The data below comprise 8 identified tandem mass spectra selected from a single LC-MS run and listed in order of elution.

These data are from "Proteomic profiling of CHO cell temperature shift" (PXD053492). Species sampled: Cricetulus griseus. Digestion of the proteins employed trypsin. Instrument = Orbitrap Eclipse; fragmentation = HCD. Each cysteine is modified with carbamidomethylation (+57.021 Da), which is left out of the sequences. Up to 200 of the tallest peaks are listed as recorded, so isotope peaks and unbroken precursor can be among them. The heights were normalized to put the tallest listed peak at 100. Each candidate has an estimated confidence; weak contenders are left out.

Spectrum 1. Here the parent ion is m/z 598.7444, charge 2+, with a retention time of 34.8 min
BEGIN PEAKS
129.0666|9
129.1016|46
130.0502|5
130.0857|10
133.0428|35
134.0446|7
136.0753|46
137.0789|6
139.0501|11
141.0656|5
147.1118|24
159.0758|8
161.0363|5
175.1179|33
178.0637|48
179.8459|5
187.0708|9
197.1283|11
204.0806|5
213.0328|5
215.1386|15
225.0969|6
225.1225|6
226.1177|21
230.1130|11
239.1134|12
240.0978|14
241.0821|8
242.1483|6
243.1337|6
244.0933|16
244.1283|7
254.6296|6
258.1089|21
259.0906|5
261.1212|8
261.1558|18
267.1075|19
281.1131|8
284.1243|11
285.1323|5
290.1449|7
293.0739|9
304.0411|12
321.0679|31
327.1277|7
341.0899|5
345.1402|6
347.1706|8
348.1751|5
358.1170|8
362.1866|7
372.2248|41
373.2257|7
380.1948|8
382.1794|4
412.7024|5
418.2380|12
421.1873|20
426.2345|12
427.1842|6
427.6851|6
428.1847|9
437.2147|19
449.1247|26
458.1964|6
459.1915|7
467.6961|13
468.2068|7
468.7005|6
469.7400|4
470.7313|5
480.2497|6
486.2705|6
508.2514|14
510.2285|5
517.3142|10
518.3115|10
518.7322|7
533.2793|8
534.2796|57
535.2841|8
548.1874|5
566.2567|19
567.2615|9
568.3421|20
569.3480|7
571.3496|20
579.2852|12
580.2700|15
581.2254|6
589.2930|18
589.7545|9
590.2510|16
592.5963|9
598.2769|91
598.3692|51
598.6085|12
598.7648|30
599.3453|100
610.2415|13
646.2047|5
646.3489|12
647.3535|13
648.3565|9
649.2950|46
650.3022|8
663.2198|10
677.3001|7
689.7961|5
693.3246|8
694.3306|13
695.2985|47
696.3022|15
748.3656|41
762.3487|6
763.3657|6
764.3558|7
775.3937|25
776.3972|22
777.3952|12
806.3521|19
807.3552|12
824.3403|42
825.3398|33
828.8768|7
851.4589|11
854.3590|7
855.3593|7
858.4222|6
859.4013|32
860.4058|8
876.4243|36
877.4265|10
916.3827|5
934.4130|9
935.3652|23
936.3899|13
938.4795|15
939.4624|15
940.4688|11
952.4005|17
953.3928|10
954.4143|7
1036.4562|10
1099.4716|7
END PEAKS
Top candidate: CCQVDLCNK (high)
Precursor mass error: -3.5 ppm
Backbone bonds with an ion: 8 of 8
Order taken from the database: none
Marked peaks: y5 649.30; y1-H2O 129.10; y6 748.37; y7 876.42; a1 133.04; y7-NH3 859.40; b2 321.07; b3 449.12; y1 147.11; y3 421.19; y2 261.16; y8 1036.46; b5 663.22; y1-NH3 130.09; y7 M+1 877.43; a2 293.07; y5 M+1 650.30; y7-NH3 M+1 860.41; a1 M+1 134.04; y2-NH3 244.13; y8(2+) 518.73; y7-H2O 858.42; b5-NH3 646.20; b4 548.19
Further peaks fit a co-eluting peptide: HELQANCYEEVKDR [z=3] - y1 175.12; b2 267.11; y2 290.14; b3 380.19; y3 418.24; b4 508.25; b5 579.29; y5 646.35; y6 775.39

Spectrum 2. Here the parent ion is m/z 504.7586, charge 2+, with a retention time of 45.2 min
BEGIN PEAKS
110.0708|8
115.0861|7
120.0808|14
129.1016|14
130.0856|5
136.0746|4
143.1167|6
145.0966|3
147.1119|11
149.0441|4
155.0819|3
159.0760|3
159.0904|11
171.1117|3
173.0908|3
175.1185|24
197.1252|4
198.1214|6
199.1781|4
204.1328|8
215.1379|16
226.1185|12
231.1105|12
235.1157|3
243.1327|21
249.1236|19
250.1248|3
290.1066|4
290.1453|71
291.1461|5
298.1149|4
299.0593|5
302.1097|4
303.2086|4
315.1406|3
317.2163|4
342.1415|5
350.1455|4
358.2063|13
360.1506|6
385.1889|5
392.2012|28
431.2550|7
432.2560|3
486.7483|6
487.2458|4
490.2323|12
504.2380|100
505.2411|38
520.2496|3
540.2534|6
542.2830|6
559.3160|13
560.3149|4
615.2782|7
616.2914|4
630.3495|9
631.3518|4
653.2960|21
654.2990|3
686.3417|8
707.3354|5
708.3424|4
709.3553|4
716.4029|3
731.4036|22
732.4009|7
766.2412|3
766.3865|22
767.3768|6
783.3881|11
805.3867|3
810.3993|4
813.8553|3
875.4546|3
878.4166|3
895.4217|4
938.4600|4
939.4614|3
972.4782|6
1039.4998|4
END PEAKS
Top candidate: LELYSNNR (fairly high)
Precursor mass error: -1.0 ppm
Backbone bonds with an ion: 5 of 7
Order taken from the database: S5-N7
Marked peaks: y1 175.12; y6 766.39; y5 653.30; b2 243.13; a2 215.14; y4 490.23; y3-H2O 385.19; y7 895.42; Imm-Y 136.07; y5 M+1 654.30

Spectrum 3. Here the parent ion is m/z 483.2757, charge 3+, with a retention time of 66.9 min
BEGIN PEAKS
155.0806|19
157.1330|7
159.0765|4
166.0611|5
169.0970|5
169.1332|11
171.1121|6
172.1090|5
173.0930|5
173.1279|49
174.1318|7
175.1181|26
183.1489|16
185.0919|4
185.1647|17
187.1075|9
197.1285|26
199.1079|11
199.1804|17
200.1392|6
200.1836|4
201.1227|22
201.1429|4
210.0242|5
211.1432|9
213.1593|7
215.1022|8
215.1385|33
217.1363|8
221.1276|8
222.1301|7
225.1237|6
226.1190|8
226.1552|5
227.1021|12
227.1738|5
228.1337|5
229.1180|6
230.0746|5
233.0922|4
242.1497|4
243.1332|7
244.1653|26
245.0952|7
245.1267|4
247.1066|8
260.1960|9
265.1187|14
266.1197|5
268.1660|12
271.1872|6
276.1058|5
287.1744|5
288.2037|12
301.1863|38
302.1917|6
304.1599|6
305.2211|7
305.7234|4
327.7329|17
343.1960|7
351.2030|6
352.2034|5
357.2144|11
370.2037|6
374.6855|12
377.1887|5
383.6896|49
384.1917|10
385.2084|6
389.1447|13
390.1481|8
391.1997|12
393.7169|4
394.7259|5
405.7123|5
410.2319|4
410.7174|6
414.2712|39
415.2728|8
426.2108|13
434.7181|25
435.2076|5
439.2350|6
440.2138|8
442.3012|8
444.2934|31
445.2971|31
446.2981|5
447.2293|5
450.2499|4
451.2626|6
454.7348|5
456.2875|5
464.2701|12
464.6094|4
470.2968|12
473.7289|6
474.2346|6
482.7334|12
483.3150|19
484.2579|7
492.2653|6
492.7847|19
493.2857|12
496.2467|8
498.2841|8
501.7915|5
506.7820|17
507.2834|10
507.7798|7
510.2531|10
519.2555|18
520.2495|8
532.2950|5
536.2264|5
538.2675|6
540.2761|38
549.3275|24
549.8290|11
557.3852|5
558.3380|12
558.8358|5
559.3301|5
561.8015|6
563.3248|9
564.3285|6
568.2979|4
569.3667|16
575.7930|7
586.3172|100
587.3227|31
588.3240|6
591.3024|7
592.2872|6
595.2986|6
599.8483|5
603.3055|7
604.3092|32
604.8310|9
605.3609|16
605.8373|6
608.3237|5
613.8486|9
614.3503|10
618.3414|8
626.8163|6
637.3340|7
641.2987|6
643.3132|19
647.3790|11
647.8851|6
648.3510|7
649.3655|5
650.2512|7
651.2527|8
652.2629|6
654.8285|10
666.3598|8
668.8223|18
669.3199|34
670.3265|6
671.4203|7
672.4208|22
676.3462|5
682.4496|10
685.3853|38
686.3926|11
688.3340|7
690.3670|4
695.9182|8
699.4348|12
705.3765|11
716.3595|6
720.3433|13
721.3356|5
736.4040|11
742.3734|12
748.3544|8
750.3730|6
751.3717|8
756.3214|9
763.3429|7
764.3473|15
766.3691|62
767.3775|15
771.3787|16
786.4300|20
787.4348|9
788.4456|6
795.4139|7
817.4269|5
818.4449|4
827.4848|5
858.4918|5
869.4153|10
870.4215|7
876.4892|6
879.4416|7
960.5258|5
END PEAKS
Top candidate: VIKDLLPETTYR (high)
Precursor mass error: -2.0 ppm
Backbone bonds with an ion: 9 of 11
Order taken from the database: K3-D4, T10-Y11
Marked peaks: y6 766.37; y6(2+) 383.69; y4 540.28; y5 669.32; y1 175.12; a2 185.16; b5 569.37; y6 M+1 767.38; y6-H2O(2+) 374.69; y6(2+) M+1 384.19; b6 682.45; y11-NH3(2+) 666.36; y6-H2O 748.35; y10(2+) 618.34; b2 213.16; y5 M+1 670.33; y3 439.24; b4 456.29; y11(3+) 450.25

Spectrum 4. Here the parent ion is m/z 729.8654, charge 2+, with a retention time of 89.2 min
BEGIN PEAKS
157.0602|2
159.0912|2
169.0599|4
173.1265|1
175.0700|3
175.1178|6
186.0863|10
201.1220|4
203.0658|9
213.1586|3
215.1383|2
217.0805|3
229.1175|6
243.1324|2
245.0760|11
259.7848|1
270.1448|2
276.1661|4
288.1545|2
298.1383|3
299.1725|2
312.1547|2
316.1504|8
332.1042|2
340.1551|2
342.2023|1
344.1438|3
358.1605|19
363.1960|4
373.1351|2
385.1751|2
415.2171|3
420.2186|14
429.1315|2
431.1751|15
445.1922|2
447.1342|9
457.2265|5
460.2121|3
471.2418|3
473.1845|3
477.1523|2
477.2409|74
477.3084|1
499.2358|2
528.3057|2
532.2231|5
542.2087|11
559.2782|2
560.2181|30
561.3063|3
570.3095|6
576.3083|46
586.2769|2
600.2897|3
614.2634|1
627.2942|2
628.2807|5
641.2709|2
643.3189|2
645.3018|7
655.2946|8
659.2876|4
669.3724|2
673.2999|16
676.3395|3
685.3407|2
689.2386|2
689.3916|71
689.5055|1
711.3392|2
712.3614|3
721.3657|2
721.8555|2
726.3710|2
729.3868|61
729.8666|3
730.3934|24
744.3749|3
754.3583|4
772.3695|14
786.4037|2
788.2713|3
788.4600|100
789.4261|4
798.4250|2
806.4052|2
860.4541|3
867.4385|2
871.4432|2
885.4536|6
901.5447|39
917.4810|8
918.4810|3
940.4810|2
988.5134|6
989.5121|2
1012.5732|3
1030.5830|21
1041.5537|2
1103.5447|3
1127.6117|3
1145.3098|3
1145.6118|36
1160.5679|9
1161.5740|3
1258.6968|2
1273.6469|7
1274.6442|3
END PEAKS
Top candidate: GQLGDAGALDTVWR (fairly high)
Precursor mass error: -6.9 ppm
Backbone bonds with an ion: 10 of 13
Order taken from the database: G1-Q2, T11-W13
Marked peaks: b2 186.09; y11 1160.57; y8 917.48; y12 1273.65; y1 175.12; y9 988.51; b2-NH3 169.06; y6 789.43; y11 M+1 1161.57; y10 1103.54; y7 860.45; y5 676.34; y12 M+1 1274.64; y8 M+1 918.48; y4 561.31; p(2+) 729.87; p-NH3(2+) 721.37; Imm-W 159.09; y9 M+1 989.51; b3 299.17

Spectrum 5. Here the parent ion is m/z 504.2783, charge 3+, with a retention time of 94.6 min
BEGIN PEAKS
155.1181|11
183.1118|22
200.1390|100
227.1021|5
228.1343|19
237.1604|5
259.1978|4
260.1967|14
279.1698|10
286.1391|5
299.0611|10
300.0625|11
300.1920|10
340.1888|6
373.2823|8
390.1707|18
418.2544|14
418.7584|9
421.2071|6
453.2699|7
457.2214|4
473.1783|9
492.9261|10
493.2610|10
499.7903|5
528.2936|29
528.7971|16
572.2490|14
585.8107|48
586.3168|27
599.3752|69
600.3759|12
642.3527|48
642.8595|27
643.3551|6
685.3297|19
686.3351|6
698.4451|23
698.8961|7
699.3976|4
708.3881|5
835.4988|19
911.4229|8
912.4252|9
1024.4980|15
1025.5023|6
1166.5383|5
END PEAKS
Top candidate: NLLDGYHVPELIK (high)
Precursor mass error: -4.0 ppm
Backbone bonds with an ion: 10 of 12
Order taken from the database: P9-E10, I12-K13
Marked peaks: a2 200.14; y5 599.38; y11(2+) 642.35; y10(2+) 585.81; y9(2+) 528.29; y10(2+) M+1 586.32; y11(2+) M+1 642.86; y6 698.45; b2 228.13; y7 835.50; y9(2+) M+1 528.80; y7(2+) 418.25; y2 260.20; y5 M+1 600.38; y5(2+) 300.19; int DGYH 473.18; y7(2+) M+1 418.76; y3 373.28; int PELI 453.27; y12(2+) 698.90; y11(2+) M+2 643.36; int PEL 340.19; y8(2+) 499.79; int PE 227.10; int LDG 286.14; int GYHV 457.22; y12(2+) M+1 699.40

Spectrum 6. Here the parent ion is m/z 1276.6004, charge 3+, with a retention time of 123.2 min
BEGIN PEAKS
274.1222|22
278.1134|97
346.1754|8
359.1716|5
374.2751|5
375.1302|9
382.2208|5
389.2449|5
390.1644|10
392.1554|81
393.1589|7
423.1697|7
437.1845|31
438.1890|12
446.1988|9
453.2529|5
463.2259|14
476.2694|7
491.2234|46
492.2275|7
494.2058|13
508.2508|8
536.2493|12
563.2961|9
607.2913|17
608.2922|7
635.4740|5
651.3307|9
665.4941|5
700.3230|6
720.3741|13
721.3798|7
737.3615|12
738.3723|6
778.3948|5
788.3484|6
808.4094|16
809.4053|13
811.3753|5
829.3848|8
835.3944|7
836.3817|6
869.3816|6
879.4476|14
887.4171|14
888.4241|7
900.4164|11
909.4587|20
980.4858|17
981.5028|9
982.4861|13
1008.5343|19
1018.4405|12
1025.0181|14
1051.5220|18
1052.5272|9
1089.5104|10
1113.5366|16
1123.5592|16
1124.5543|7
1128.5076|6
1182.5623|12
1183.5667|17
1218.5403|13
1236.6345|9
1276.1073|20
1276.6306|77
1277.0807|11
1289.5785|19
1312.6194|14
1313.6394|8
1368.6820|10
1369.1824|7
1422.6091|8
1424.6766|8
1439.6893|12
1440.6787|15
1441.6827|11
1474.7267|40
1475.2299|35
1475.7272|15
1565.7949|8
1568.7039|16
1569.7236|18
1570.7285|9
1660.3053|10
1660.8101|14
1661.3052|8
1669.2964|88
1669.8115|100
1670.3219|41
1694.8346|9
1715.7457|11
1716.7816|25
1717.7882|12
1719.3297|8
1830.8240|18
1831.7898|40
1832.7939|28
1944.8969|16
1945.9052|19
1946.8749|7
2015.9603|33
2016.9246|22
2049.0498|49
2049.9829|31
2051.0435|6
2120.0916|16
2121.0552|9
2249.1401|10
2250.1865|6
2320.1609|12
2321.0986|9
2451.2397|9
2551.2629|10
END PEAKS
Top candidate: NYNVPYEPDSVVMAEAPTGVETDLIDVGFTDDVKK (high)
Precursor mass error: -8.9 ppm
Backbone bonds with an ion: 17 of 34
Order taken from the database: N1-Y2, P5-E7, P8-D9, S10-V12, P17-V20, T22-L24, G28-D32, V33-K35
Marked peaks: y31(2+) M+1 1669.81; b2 278.11; y31(2+) 1669.30; b3 392.16; y19 2049.05; b4 491.22; y31(2+) M+2 1670.32; y28(2+) 1474.73; y28(2+) M+1 1475.23; b19-H2O 2016.92; y8 909.46; y9 1008.53; y20-H2O(2+) 1051.52; y20 2120.09; y10 1123.56; y28(2+) M+2 1475.73; y31-H2O(2+) M+1 1660.81; y19(2+) 1025.02; a4 463.23; y22 2320.16; y31-H2O(2+) 1660.31; int PYE 390.16; y26(2+) 1368.68; y21 2249.14; y15 1694.83; b3-NH3 375.13; y11 1236.63; y23 2451.24; y14 1565.79; y31-H2O(2+) M+2 1661.31; y10 M+1 1124.55; b4 M+1 492.23; y26(2+) M+1 1369.18; b3 M+1 393.16; y3 374.28
Further peaks fit a co-eluting peptide: LCYVALDFEQEMATAASSSSLEK [z=2] - b2 274.12; b3 437.18; y4 476.27; b4 536.25; b5 607.29; b6 720.37; y7 737.36; b7 835.39; y10 980.49; y12 1182.56; y15 1568.70

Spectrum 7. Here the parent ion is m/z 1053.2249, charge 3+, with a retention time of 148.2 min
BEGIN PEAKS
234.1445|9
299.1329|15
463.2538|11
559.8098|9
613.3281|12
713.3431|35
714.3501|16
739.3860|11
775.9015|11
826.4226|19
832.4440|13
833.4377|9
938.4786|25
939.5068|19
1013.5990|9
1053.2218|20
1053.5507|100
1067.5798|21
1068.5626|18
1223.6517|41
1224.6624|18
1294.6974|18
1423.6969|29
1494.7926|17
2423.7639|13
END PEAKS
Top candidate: AQPSNPVMLPTMIGLLAEAGVQLLSYQTSK (fairly high)
Precursor mass error: -1.1 ppm
Backbone bonds with an ion: 10 of 29
Order taken from the database: A1-L9, P10-L16, A17-E18, G20-V21, S25-Y26, Q27-T28, S29-K30
Marked peaks: y11 1223.65; y6 713.34; b9 938.48; y9 1067.58; p(3+) 1053.22; y7 826.42; y8 939.51; y11 M+1 1224.66; y12 1294.70; y14 1494.79; y6 M+1 714.35; int PSN 299.13; y14-NH3(2+) 739.39; y4 463.25; y2 234.14

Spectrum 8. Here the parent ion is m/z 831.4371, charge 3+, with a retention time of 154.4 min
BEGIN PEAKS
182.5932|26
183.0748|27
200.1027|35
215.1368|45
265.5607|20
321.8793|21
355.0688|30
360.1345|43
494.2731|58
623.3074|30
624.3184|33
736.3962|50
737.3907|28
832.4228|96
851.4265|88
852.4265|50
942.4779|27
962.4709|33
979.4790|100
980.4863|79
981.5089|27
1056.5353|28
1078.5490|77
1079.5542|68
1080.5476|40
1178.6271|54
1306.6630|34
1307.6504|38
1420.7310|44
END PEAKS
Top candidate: AQCLSVISTILEVVQDLEATFR (fairly high)
Precursor mass error: -3.9 ppm
Backbone bonds with an ion: 9 of 21
Order taken from the database: A1-Q2, L4-L11, E12-V13, A19-R22
Marked peaks: y8 979.48; y7 851.43; y8 M+1 980.49; y9 1078.55; y9 M+1 1079.55; y4 494.27; y6 736.40; y7 M+1 852.43; int TI 215.14; b3 360.13; b2 200.10; y11 1306.66; y8-NH3 962.47; y5 623.31; b10-NH3 1056.54; b9-H2O 942.48; b2-NH3 183.07